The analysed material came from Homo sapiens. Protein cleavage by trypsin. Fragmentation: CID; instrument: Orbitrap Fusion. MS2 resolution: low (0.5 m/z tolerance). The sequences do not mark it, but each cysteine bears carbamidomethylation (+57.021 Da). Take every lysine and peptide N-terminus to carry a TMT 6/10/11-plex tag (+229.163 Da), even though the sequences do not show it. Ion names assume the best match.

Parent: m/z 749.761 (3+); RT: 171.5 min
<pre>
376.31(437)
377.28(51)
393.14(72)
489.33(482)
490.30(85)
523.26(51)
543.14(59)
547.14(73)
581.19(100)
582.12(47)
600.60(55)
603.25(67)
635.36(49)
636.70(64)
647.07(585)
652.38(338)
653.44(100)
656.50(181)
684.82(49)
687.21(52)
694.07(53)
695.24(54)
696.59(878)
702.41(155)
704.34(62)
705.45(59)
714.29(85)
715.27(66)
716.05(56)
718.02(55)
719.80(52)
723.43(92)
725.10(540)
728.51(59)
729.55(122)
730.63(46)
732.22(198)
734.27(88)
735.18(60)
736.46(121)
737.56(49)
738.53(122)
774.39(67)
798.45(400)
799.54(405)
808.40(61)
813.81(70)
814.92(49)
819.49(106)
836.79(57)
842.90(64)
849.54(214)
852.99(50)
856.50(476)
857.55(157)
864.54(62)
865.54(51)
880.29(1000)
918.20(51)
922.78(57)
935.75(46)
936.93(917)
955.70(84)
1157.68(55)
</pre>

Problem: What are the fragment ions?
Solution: {"376.31": "y1", "377.28": "y1 isotope", "489.33": "y2", "581.19": "b8²⁺", "635.36": "y3-NH3", "647.07": "b9²⁺", "652.38": "y3", "653.44": "y3 isotope", "656.50": "y9²⁺", "696.59": "b10²⁺", "702.41": "b4", "725.10": "b11²⁺", "798.45": "b12²⁺", "799.54": "y4", "849.54": "b5", "856.50": "y5", "857.55": "y5 isotope", "880.29": "b13²⁺", "936.93": "b14²⁺", "955.70": "y6"}

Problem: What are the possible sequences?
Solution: YPLVFSPQMVGFYIK
Estimated confidence: 99%

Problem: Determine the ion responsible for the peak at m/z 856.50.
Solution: Identity of m/z 856.50: y5 - the last 5 residues (GFYIK), charge 1+.

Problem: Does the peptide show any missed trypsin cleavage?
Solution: The peptide contains none.

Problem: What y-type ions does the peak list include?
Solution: y1, y2, y3, y4, y5, y6 and y9.